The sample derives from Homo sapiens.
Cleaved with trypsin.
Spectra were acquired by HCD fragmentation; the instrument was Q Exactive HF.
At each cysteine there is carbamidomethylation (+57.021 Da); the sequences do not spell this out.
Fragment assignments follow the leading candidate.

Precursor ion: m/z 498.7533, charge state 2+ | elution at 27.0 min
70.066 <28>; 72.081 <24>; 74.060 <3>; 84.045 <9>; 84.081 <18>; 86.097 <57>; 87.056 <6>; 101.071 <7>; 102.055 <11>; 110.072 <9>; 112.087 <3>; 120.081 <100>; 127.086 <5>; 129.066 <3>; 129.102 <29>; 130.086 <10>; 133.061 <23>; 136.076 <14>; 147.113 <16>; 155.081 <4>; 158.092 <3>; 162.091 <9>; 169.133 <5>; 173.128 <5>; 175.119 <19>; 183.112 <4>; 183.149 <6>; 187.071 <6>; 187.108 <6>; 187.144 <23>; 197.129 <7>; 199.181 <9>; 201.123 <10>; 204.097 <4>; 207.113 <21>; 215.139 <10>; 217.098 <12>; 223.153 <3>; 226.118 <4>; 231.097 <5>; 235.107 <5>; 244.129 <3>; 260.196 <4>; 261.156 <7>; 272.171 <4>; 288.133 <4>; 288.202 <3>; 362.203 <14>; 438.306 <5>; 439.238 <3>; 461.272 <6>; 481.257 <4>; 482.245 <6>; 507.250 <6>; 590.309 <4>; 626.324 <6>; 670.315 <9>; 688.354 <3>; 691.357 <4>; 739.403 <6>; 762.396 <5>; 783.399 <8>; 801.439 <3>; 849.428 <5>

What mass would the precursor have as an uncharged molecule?
Take the m/z, subtract 1.00728, multiply what remains by 2, and you get 995.492 Da.

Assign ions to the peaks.
y1 +K (147.113) | y2 +N (261.156) | y3 +T (362.203) | y4 +V (461.272) | y5 +E (590.309) | y6 +T (691.357) | y7 +A (762.396) | y8 +S (849.428) | b2 +FS (235.107) | y1-H2O (129.102) | y1-NH3 (130.086) | y2-NH3 (244.129) | b2-H2O (217.098) | b3-H2O (288.133) | a2 (207.113) | Imm-V (72.081) | Imm-T (74.060) | Imm-E-H2O (84.045) | Imm-K-NH3 (84.081) | Imm-N (87.056) | Imm-E (102.055) | Imm-F (120.081)

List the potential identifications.
FSATEVTNK
Assignment confidence: 0.99